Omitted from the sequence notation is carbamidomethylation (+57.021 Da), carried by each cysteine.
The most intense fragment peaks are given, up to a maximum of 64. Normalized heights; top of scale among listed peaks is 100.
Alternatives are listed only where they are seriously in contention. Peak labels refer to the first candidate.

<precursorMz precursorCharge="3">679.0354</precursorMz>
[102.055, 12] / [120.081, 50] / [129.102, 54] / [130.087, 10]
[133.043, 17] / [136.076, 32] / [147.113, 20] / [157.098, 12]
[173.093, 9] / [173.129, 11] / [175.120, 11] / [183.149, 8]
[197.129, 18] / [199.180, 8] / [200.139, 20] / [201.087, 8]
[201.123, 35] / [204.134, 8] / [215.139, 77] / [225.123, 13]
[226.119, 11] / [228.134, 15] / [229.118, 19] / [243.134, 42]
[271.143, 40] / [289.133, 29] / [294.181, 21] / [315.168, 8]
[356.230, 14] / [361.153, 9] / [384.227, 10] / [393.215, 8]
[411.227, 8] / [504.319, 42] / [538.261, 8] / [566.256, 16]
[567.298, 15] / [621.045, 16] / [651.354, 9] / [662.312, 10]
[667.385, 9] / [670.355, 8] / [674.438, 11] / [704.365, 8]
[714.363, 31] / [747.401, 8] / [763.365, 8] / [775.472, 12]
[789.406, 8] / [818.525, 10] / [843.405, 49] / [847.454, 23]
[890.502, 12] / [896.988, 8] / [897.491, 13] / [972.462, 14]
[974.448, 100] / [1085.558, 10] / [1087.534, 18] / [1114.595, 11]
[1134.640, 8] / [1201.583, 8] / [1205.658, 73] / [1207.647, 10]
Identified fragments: 215.14 [a2+], 1205.66 [y11+], 129.10 [y1-H2O+], 120.08 [immonium F], 504.32 [y4+], 243.13 [b2+], 847.45 [y15++], 294.18 [y2+], 147.11 [y1+], 133.04 [immonium C(cam)], 225.12 [b2-H2O+], 897.49 [y16++ M+1], 890.50 [y8+], 102.06 [a1+], 775.47 [y7+], 130.09 [y1-NH3+], 361.15 [internal SLC], 667.39 [y12++], 411.23 [b4-H2O+], 896.99 [y16++], 747.40 [y13++], 204.13 [y3++]
Candidate peptides:
#1 ELVSLCKPAFDTGLPIFK | very high
Mods: only the fixed ones
Elemental formula: C95H151N21O26S
Monoisotopic mass: 2034.0860 Da
Explained intensity: 43%
Bond coverage: 11 of 17
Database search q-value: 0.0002
Protein match: Phosphate acetyltransferase (pta, Q9KT08)
Precursor neutral mass: 2034.084 Da
Stretches of unproven order: E1-L2, S4-L5, P8-F10, T12-L14

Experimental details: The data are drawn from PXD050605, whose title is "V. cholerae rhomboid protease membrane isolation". In terms of species, the sample is from Vibrio cholerae O1 biovar El Tor str. N16961. Sample conditions: strain: N16961; material: membrane fraction; fraction: gel band 10. The proteins were cleaved with trypsin. Spectra from Orbitrap Fusion Lumos.